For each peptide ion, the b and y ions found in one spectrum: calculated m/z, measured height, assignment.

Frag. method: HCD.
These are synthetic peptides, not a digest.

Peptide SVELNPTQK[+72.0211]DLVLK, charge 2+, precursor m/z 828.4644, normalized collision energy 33
147.113:14 y_1
187.108:50 b_2
260.197:11 y_2
316.150:60 b_3
359.265:5 y_3
429.234:12 b_4
458.279:1 y_7^2+
472.349:8 y_4
508.803:1 y_8^2+
543.277:3 b_5
557.329:22 y_9^2+
587.376:10 y_5
614.351:3 y_10^2+
640.330:2 b_6
735.414:1 y_12^2+
787.492:13 y_6
869.436:5 b_8
915.551:8 y_7
1016.599:10 y_8
1113.651:100 y_9
1227.694:28 y_10
1340.778:9 y_11
1469.821:4 y_12

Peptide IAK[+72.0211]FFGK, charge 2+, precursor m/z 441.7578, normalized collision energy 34
147.113:22 y_1
185.128:16 b_2
204.134:73 y_2
349.697:3 y_5^2+
351.203:94 y_3
385.216:2 y_6^2+
385.245:16 b_3
498.271:74 y_4
532.313:3 b_4
698.387:56 y_5
769.424:100 y_6

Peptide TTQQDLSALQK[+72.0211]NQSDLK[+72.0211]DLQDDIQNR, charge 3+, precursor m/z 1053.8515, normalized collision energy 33
175.119:38 y_1
289.162:23 y_2
331.161:13 b_3
417.220:41 y_3
530.305:56 y_4
574.247:13 b_5
645.331:38 y_5
760.358:59 y_6
888.417:59 y_7
922.455:9 b_16^2+
1001.501:53 y_8
1116.528:100 y_9
1316.644:52 y_10
1429.728:28 y_11
1544.755:18 y_12
1631.787:22 y_13

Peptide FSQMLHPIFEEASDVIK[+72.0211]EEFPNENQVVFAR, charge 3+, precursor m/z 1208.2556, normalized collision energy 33
175.119:10 y_1
235.108:2 b_2
246.156:7 y_2
363.166:3 b_3
393.224:20 y_3
492.293:13 y_4
494.207:1 b_4
587.304:10 y_10^2+
591.361:6 y_5
607.291:2 b_5
615.802:1 b_10^2+
660.838:3 y_11^2+
680.324:3 b_11^2+
715.842:4 b_12^2+
719.420:4 y_6
744.350:13 b_6
816.872:7 b_14^2+
833.463:9 y_7
841.403:1 b_7
866.406:2 b_15^2+
954.487:5 b_8
962.505:5 y_8
1023.006:1 b_17^2+
1076.548:9 y_9
1087.527:2 b_18^2+
1101.555:7 b_9
1173.601:100 y_10
1230.598:5 b_10
1320.670:26 y_11
1359.640:6 b_11
1430.677:4 b_12
1449.712:16 y_12
1517.709:2 b_13
1578.755:13 y_13
1632.736:10 b_14
1731.805:9 b_15
1778.871:6 y_14
1844.889:8 b_16
1891.955:1 y_15

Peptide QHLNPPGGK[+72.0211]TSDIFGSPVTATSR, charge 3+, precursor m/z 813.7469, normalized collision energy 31
175.119:24 y_1
247.130:4 b_4^2+
262.151:15 y_2
266.125:11 b_2
363.199:14 y_3
366.206:17 y_7^2+
379.209:10 b_3
409.722:9 y_8^2+
434.236:3 y_4
493.252:32 b_4
501.262:9 b_9^2+
511.767:7 y_10^2+
535.283:23 y_5
590.305:4 b_5
634.352:9 y_6
652.815:33 b_12^2+
709.357:7 b_13^2+
731.405:69 y_7
744.379:4 b_7
801.400:8 b_8
811.402:8 b_15^2+
818.437:28 y_8
875.458:100 y_9
903.444:2 b_17^2+
925.468:3 y_18^2+
973.995:18 y_19^2+
1001.516:10 b_9
1022.527:94 y_10
1102.564:12 b_10
1135.611:18 y_11
1189.596:3 b_11
1250.638:10 y_12
1304.623:10 b_12
1417.707:4 b_13
1621.797:2 b_15

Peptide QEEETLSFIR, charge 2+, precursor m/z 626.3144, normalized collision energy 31
175.119:65 y_1
258.108:32 b_2
288.203:26 y_2
387.151:9 b_3
435.271:35 y_3
497.764:1 y_8^2+
516.194:3 b_4
522.303:100 y_4
635.388:59 y_5
736.435:85 y_6
817.357:5 b_7
865.478:38 y_7
964.426:1 b_8
994.520:72 y_8
1123.563:10 y_9

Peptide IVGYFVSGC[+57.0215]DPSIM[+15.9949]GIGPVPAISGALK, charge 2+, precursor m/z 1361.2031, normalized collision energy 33
147.113:14 y_1
388.255:17 y_4
475.287:32 y_5
580.313:14 b_5
756.461:100 y_8
1009.604:66 y_11

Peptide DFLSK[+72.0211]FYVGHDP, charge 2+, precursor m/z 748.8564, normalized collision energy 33
116.071:7 y_1
231.098:11 y_2
263.103:100 b_2
368.156:21 y_3
376.187:17 b_3
425.178:47 y_4
463.219:10 b_4
524.246:25 y_5
663.335:4 b_5
687.310:24 y_6
810.403:4 b_6
834.378:34 y_7
973.467:3 b_7
1034.494:13 y_8
1121.526:34 y_9
1234.610:9 y_10
1381.642:2 b_11

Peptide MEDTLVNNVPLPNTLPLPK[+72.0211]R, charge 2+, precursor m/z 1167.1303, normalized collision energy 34
175.119:26 y_1
261.090:5 b_2
376.117:4 b_3
472.288:14 y_3
477.165:7 b_4
590.249:8 b_5
682.425:20 y_5
1107.652:22 y_9
1317.789:100 y_11
1416.857:11 y_12
1644.943:13 y_14
1744.012:5 y_15

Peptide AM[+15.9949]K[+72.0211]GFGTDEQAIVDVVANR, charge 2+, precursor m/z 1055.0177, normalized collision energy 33
175.119:100 y_1
360.199:43 y_3
419.196:20 b_3
459.267:46 y_4
558.336:88 y_5
673.363:52 y_6
772.431:77 y_7
885.515:39 y_8
956.552:47 y_9
1084.611:26 y_10
1213.654:41 y_11
1328.680:34 y_12
1429.728:43 y_13
1486.750:61 y_14
1633.818:30 y_15
1690.839:40 y_16